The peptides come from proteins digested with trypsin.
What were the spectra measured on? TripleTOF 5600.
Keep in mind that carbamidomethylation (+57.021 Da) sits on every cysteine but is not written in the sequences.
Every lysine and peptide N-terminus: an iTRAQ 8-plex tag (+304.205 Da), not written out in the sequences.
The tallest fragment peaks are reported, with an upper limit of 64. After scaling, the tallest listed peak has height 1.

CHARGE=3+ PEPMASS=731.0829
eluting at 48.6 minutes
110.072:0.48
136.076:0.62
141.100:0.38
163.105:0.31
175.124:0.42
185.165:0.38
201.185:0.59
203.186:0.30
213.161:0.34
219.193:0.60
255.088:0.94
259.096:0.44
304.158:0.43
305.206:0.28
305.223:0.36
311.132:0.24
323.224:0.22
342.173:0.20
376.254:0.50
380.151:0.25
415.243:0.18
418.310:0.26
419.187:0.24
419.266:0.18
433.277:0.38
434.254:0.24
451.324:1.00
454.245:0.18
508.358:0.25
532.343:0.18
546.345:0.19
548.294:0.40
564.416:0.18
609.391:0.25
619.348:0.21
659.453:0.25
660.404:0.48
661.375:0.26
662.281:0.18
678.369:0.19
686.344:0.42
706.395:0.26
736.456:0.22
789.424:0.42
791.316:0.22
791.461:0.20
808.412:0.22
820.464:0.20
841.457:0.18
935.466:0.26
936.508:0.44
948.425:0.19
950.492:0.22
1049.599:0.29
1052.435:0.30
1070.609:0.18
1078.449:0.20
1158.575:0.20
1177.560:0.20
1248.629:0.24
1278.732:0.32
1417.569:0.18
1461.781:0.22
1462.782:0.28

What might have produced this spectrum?
ENIQFIFSTALDGK [probable, 95%]

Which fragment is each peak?
451.32: y1, 936.51: b5, 548.29: b2, 1049.60: b6, 661.38: b3, 434.25: b1, 736.46: y4, 619.35: y9-H2O++

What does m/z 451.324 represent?
m/z: 451.324 | Ion: y1 | Description: the last residue (K), charge 1+

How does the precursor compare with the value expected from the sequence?
By calculation the m/z is 731.0788, which means an error of +5.6 ppm.

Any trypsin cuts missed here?
It has none.